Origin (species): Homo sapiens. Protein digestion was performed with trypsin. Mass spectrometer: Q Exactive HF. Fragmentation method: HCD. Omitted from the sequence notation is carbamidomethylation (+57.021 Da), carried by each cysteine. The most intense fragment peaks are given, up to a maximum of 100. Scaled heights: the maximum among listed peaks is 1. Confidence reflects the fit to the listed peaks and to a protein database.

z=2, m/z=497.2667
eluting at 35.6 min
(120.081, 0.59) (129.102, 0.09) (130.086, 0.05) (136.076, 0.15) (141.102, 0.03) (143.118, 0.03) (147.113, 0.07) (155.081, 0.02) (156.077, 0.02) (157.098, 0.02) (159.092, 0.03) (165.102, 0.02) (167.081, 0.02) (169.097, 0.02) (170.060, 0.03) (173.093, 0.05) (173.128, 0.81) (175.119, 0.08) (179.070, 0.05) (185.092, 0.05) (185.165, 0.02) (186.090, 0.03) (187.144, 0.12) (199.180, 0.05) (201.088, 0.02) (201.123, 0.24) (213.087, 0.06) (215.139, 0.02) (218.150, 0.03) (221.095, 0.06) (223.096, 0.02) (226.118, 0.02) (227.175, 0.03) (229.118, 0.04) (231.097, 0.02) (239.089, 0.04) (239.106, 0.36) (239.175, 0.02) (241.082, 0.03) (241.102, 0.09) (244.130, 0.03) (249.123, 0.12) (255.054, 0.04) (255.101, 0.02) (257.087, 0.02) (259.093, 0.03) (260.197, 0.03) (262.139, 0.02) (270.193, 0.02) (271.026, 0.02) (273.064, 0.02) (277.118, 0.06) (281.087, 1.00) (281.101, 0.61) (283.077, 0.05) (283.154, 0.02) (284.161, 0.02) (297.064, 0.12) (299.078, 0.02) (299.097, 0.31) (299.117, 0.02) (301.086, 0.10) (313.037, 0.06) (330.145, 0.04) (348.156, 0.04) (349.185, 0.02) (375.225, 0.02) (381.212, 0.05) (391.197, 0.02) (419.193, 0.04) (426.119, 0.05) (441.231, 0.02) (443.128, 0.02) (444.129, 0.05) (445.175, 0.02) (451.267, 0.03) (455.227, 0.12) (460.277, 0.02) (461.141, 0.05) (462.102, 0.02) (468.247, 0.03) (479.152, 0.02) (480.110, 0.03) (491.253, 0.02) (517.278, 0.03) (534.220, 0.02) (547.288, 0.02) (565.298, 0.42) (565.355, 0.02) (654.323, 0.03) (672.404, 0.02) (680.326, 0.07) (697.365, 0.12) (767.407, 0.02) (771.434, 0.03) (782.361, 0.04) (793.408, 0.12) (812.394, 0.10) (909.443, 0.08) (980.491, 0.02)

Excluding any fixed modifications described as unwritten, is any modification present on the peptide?
Modifications to report: none.

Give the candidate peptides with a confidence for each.
SLLDPSYAK
Probability: 99%

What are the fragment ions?
129.102 -> y1-H2O+ | 130.086 -> y1-NH3+ | 136.076 -> imm Y | 147.113 -> y1+ | 173.128 -> a2+ | 201.123 -> b2+ | 218.150 -> y2+ | 283.154 -> y5++ | 330.145 -> internal-PSY-H2O | 348.156 -> internal-PSY | 381.212 -> y3+ | 419.193 -> internal-PSYA | 468.247 -> y4+ | 547.288 -> y5-H2O+ | 565.298 -> y5+ | 680.326 -> y6+ | 793.408 -> y7+